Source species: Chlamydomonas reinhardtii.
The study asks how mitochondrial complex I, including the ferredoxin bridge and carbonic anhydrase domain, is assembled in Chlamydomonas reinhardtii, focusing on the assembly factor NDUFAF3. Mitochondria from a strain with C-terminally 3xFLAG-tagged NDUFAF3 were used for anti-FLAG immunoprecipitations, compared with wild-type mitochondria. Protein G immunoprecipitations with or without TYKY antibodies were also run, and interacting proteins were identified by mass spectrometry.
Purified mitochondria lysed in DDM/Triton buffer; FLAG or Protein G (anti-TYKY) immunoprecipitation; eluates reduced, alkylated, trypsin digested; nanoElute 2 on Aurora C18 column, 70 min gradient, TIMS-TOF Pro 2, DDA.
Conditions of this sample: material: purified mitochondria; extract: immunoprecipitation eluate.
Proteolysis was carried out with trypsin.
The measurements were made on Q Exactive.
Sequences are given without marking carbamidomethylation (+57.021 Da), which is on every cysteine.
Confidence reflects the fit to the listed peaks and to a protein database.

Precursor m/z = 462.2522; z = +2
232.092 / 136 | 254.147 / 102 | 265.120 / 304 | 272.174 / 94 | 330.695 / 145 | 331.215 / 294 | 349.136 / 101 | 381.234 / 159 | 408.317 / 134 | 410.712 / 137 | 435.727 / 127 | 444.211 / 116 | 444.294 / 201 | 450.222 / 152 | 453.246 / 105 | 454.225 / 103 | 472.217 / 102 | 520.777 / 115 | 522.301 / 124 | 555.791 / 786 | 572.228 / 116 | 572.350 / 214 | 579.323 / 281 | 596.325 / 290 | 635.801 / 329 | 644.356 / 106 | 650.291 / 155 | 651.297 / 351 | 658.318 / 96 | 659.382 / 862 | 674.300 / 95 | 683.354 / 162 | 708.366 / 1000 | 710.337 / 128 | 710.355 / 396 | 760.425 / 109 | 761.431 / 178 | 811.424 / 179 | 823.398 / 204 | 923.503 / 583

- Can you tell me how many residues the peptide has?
  Its length is 8 residues.

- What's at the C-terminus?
  R, that is, arginine.

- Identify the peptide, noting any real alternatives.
    YTSQIVGR, very high, 98%

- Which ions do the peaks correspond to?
  b2 at 265.120 | y3 at 331.215 | y4 at 444.294 | precursor-H2O++ at 453.246 | y5 at 572.350 | y6 at 659.382 | y7 at 760.425
Looks chimeric with: TDEGIAYR (2+), giving y4 at 522.301 | y5 at 579.323 | y6 at 708.366 | y7 at 823.398